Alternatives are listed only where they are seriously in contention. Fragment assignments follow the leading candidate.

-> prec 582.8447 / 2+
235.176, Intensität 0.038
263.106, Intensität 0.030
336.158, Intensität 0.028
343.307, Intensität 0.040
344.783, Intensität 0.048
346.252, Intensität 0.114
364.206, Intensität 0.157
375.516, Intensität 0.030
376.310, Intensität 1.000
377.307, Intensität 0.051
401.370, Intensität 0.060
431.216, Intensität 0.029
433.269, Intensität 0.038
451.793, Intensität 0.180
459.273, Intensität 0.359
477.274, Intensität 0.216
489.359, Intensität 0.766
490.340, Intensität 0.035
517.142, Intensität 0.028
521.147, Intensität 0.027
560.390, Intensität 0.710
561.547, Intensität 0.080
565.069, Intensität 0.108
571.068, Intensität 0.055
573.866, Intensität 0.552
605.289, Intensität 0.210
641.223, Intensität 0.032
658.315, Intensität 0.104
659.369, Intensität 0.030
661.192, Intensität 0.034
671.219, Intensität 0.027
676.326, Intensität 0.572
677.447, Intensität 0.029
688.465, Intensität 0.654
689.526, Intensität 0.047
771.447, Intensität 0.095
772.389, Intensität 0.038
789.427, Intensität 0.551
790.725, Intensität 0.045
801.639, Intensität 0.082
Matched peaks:
ion	m/z
y2 +LK(tmt)	489.359
y3 +A	560.390
y4 +Q	688.465
y6^2 +TL	451.793
b2 +DF	263.106
b5 +TLQ	605.289
b6 +A	676.326
b7 +L	789.427
b6-H2O	658.315
b7-NH3	772.389
a3	336.158
Assignment: DFTLQALK(tmt) - highly likely
Monoisotopic mass: 1163.6753 Da
Matched intensity: 52%
Backbone bonds with an ion: 5 of 7
Source protein: dihydropyrimidine dehydrogenase (NADP(+)) (PAPYR_2780, A0ABQ8UP25)
Species: Paratrimastix pyriformis

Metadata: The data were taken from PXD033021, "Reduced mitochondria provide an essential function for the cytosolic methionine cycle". Biological source: Paratrimastix pyriformis. Sample details: material: cells; tmt channels: differential centrifugation subcellular fractions (LOPIT). Protein digestion was performed with trypsin. The fragmentation method was CID, and the measurements were made on Orbitrap Fusion.